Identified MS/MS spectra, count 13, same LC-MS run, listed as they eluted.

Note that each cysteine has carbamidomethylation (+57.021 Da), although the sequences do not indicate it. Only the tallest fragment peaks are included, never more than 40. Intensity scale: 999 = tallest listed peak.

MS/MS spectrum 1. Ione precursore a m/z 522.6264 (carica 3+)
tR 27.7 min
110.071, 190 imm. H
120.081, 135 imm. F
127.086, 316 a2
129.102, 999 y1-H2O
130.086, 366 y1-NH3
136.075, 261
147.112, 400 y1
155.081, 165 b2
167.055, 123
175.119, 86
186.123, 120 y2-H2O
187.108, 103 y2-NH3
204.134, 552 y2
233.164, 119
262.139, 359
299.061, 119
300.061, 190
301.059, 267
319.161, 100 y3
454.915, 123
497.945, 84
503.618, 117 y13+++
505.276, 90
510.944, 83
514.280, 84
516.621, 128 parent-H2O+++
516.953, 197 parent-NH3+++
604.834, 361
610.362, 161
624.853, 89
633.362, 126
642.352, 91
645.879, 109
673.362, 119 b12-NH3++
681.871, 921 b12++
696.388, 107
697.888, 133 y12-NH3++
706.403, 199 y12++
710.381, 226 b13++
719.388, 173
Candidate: GPGHLVRRQFVDGK [highly likely]

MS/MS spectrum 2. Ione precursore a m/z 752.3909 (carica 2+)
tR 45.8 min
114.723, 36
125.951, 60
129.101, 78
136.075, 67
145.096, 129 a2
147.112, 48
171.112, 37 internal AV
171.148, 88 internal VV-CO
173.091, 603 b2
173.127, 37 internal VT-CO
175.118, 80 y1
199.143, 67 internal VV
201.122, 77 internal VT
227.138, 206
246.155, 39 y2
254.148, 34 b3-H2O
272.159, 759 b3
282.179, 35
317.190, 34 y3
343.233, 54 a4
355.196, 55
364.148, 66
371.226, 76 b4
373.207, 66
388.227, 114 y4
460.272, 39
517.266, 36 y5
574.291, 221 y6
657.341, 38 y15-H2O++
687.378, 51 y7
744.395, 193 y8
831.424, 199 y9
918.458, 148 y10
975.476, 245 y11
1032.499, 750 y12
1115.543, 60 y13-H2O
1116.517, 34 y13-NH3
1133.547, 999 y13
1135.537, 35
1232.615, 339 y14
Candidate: TAVVTGGSSGIGEAAAR [almost certain]

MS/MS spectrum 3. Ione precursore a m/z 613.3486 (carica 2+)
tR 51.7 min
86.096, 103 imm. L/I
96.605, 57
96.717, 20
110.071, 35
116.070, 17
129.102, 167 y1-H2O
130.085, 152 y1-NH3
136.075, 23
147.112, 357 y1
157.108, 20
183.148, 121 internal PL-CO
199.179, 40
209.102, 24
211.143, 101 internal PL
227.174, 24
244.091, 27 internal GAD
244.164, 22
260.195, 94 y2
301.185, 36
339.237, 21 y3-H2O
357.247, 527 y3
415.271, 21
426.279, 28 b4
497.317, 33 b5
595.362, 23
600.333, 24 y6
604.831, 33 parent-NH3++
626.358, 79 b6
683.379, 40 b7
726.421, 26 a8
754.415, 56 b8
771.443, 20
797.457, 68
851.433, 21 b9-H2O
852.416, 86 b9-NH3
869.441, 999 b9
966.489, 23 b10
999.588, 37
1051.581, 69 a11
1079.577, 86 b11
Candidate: RGLVAEGADPLK [almost certain]

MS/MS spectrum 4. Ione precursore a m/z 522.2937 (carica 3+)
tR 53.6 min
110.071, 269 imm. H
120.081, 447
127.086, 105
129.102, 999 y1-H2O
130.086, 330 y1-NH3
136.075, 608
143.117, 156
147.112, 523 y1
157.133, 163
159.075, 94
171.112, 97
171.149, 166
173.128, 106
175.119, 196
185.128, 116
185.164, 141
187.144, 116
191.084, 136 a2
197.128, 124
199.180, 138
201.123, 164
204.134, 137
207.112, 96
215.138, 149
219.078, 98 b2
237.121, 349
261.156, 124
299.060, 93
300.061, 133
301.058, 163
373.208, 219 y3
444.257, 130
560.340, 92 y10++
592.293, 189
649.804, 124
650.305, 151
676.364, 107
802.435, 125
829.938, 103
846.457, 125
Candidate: M(+15.99)ANLVLAGRIHPEK [highly likely]

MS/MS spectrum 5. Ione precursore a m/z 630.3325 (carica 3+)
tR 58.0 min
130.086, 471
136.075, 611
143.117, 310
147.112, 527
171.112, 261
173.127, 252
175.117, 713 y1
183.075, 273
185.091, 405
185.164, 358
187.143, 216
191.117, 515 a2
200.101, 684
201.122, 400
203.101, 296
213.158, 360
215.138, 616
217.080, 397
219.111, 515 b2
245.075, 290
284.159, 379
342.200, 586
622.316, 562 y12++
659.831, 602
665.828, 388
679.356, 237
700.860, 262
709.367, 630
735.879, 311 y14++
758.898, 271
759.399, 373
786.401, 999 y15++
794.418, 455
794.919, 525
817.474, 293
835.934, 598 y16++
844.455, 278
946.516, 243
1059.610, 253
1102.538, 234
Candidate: AFVTNIGGRTSHSAIMAR [highly likely]

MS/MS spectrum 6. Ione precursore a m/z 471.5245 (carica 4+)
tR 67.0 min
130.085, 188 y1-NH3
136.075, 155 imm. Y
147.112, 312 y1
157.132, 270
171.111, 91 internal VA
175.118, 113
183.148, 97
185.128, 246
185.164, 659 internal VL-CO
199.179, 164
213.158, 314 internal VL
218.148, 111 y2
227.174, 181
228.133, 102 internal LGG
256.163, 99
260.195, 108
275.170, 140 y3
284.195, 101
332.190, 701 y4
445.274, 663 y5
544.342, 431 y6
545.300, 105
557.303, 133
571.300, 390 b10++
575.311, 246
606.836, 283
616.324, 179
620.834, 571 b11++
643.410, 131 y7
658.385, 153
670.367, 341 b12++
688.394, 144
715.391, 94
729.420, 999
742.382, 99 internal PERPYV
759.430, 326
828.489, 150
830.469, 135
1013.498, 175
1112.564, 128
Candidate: KVAEAPERPYVVVLGGAK [highly likely]

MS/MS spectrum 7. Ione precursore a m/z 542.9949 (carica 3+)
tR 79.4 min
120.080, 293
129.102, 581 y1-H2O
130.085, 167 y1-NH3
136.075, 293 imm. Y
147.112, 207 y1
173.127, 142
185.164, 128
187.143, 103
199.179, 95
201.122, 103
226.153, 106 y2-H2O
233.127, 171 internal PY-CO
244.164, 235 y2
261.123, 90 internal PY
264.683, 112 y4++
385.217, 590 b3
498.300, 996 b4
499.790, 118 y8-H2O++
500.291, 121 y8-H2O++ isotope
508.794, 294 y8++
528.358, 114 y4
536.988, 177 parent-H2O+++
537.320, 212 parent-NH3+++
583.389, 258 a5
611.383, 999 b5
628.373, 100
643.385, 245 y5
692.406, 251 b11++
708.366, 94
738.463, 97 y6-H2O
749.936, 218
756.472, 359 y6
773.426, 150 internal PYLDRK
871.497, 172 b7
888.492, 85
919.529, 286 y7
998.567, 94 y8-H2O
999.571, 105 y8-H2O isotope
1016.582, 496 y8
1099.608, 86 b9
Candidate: RLDLLPYLDRKPK [almost certain]

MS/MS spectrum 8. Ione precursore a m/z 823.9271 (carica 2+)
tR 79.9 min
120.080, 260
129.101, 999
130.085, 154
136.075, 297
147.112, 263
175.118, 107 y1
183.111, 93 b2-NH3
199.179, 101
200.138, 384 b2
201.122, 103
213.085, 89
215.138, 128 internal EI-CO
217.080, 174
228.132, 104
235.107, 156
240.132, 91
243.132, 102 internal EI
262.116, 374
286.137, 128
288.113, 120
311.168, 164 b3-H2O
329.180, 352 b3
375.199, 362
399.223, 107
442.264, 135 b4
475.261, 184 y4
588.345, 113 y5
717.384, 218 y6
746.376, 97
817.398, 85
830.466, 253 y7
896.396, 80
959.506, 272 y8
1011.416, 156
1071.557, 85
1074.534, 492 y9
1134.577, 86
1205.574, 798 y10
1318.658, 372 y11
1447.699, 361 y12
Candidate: AKEIMDELEIAQTR [almost certain]

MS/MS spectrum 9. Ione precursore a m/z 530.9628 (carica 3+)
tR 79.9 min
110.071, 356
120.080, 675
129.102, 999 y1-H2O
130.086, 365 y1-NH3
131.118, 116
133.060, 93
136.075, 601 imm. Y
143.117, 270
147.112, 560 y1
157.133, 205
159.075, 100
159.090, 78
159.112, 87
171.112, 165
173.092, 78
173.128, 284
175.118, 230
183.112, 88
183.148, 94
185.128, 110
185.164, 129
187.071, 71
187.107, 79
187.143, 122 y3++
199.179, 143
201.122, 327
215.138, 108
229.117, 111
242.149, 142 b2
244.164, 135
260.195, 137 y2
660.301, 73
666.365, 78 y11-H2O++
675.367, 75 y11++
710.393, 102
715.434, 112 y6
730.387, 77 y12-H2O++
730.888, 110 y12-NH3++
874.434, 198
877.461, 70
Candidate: IQEVDYKQVDLLK [highly likely]

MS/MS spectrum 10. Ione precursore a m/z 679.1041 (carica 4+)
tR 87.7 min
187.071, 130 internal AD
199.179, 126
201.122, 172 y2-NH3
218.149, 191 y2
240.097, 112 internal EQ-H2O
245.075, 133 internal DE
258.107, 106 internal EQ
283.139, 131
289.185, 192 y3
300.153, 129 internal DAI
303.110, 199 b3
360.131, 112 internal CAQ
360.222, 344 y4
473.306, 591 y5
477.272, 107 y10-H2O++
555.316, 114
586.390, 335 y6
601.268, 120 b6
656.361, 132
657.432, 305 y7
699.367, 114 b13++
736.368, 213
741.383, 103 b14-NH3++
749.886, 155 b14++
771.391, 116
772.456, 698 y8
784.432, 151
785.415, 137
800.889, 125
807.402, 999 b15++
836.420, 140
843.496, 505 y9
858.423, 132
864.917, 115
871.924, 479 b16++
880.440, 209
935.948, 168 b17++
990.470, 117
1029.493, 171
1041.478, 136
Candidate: AACAQVNKDRGLLTDEQADAIIAAAK [almost certain]

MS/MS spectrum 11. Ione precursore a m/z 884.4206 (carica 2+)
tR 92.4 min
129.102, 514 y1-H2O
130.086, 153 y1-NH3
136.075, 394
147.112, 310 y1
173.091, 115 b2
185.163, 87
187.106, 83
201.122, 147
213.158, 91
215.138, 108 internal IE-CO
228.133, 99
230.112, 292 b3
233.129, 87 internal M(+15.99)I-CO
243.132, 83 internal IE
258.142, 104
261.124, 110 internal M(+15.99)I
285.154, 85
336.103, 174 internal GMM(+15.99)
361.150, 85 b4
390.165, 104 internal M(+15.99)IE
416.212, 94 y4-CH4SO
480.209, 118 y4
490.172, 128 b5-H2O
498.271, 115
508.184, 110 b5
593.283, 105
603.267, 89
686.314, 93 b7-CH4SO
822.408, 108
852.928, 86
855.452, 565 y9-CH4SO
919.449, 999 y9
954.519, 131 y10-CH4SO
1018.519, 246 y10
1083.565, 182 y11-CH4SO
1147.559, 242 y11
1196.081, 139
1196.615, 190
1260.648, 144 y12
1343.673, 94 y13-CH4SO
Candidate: TAGMM(+15.99)IEVPSAALM(+15.99)ADK [highly likely]

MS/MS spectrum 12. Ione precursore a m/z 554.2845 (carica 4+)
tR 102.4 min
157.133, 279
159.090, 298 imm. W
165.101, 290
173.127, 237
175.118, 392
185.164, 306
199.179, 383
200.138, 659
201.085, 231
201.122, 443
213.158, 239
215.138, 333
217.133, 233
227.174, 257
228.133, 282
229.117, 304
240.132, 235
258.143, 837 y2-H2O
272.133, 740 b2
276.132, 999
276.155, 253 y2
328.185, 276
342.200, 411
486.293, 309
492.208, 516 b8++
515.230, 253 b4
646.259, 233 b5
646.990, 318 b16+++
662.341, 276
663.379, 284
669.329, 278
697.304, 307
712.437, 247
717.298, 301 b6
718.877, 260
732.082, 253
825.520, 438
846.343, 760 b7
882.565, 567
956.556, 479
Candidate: RDGWMAEHMLILRLTDEK [highly likely]

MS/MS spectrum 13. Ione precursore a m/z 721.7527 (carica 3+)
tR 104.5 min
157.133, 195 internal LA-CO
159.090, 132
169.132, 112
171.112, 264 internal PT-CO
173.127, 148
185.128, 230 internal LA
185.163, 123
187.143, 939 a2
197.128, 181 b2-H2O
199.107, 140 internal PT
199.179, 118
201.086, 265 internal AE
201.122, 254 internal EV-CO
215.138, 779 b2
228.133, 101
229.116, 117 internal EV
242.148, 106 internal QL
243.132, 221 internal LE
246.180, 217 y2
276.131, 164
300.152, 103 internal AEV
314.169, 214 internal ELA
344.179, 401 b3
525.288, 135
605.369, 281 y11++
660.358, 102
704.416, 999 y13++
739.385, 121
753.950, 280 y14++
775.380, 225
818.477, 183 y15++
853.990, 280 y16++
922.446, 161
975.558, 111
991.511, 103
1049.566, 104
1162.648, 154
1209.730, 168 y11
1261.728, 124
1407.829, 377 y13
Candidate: TLELAEVPTPQLRAGEVLVK [highly likely]

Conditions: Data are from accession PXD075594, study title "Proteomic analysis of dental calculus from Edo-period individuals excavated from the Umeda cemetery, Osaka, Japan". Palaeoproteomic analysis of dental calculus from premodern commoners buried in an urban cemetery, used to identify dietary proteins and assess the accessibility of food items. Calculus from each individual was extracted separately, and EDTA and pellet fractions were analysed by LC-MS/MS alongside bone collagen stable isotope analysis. The sample: organism: Homo sapiens; material: dental calculus (archaeological). Cleaved with trypsin. The measurements used Q Exactive Plus as the mass spectrometer and HCD for fragmentation.